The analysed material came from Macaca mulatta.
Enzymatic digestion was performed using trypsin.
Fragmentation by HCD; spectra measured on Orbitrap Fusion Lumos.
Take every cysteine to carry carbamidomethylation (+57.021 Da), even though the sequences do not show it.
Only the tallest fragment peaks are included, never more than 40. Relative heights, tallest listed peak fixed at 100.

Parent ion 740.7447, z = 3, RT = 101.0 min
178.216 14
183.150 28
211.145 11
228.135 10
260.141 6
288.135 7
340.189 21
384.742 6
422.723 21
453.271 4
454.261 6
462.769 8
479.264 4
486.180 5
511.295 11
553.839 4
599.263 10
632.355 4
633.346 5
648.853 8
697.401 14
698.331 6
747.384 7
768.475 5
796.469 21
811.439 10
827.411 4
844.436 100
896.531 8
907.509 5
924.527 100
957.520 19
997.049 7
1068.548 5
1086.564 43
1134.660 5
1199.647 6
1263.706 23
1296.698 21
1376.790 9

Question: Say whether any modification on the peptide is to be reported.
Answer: No reportable modification.

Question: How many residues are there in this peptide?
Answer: 19 residues in total.

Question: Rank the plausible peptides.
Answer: LNALREVQPIELPNCNLVK (99%)

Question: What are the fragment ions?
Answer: int(PI-CO) at 183.150, int(PI) at 211.145, b2+ at 228.135, int(PIE) at 340.189, y7++ at 422.723, int(PIEL) at 453.271, b8++ at 462.769, y8++ at 479.264, int(PNCN) at 486.180, b9++ at 511.295, int(PNCNL) at 599.263, b11++ at 632.355, y5+ at 633.346, y11++ at 648.853, b6+ at 697.401, int(PNCNLV) at 698.331, y6+ at 747.384, a7+ at 768.475, b7+ at 796.469, y7-NH3+ at 827.411, y7+ at 844.436, a8+ at 896.531, b8-NH3+ at 907.509, b8+ at 924.527, y8+ at 957.520, y17++ at 997.049, y9-H2O+ at 1068.548, y9+ at 1086.564, b10+ at 1134.660, y10+ at 1199.647, b11+ at 1263.706, y11+ at 1296.698, b12+ at 1376.790

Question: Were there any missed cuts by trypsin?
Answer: Yes, 1: after R5.